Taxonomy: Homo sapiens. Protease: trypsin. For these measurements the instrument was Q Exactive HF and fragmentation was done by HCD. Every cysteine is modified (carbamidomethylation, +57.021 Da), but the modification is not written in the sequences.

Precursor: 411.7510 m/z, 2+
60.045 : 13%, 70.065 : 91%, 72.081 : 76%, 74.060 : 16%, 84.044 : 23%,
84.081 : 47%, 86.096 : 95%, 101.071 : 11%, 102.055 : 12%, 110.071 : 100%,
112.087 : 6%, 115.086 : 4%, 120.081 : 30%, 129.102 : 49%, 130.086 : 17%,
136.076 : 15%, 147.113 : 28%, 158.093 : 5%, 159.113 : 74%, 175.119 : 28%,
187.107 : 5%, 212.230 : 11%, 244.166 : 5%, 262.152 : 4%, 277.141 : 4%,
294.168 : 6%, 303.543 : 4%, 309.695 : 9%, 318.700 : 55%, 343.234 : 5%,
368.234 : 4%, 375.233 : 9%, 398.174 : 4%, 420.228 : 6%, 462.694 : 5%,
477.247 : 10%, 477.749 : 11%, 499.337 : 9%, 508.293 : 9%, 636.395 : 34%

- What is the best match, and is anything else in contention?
  * SVHRPVK [0.98]

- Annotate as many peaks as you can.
  110.071 [imm. H], 70.065 [imm. P], 72.081 [imm. V], 159.113 [a2], 318.700 [y5++], 129.102 [y1-H2O], 84.081 [imm. K-NH3], 636.395 [y5], 147.113 [y1], 130.086 [y1-NH3], 60.045 [a1], 499.337 [y4], 294.168 [int(HR)], 112.087 [imm. R-NH3], 343.234 [y3], 187.107 [b2], 368.234 [y6++]

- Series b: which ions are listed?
  b2.

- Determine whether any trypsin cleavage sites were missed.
  No missed sites.